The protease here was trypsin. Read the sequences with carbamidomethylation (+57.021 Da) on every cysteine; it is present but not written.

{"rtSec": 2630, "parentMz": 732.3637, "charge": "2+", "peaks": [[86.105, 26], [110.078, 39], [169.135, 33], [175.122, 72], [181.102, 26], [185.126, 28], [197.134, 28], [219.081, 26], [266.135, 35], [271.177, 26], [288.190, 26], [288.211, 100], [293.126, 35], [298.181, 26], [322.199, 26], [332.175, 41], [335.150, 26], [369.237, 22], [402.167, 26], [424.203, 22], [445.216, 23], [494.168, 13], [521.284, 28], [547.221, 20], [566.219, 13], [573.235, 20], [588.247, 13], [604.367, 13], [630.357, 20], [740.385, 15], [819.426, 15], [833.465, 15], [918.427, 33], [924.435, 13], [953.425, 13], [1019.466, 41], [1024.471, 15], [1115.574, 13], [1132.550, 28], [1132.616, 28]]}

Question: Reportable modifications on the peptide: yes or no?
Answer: Yes. Mods: oxidation on M3.

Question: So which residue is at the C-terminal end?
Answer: Residue: arginine (R).

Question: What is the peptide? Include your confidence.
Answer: LAM(+15.99)LTCQINDLR (99%)

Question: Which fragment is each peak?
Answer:
y1 175.12
b2 185.13
y2-NH3 271.18
y2 288.21
b3 332.18
y5 630.36
y6-H2O 740.39
y7 918.43
y8 1019.47
y9-NH3 1115.57
y9 1132.55

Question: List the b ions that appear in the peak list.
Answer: b2 and b3.

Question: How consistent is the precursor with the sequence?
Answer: The m/z calculates to 732.3709, so the error is -9.8 ppm.

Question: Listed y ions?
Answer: y1, y2, y5, y7, y8 and y9.

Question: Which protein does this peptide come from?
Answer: Phenylalanine--tRNA ligase alpha subunit (pheS, P56146, Helicobacter pylori), residues 304 to 315.